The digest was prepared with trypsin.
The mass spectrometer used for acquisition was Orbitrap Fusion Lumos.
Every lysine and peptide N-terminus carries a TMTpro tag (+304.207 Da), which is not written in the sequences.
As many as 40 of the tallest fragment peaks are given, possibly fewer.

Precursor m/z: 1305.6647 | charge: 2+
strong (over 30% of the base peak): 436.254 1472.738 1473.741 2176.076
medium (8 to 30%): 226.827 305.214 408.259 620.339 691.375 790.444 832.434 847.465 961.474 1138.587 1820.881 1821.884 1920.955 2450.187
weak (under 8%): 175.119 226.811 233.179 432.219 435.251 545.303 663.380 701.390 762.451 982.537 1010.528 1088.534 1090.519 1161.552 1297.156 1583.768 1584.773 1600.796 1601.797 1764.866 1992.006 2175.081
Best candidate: MPSAVGYQPTLAEEMGVLQER
Confidence: 0.99
Molecular formula: C107[13C]7H185N27[15N]2O36S2
Theoretical neutral mass: 2609.3154 Da
Bond coverage: 15 of 20
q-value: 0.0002
Observed mass: 2609.315 Da
Order not shown by the fragments: P2-S3, P9-L11, G16-V17, Q19-E20
Identified fragments:
175.119  y(1)
305.214  whole tag
408.259  a(1)
432.219  y(3)
436.254  b(1)
545.303  y(4)
620.339  b(3)
663.380  a(4)
691.375  b(4)
701.390  y(6)
762.451  a(5)
790.444  b(5)
832.434  y(7)
847.465  b(6)
961.474  y(8)
982.537  a(7)
1010.528  b(7)
1090.519  y(9)
1138.587  b(8)
1161.552  y(10)
1297.156  parent-NH3++
1472.738  y(13)
1473.741  y(13) isotope
1583.768  y(14)-NH3
1584.773  y(14)-NH3 isotope
1600.796  y(14)
1601.797  y(14) isotope
1820.881  y(16)
1821.884  y(16) isotope
2175.081  y(20)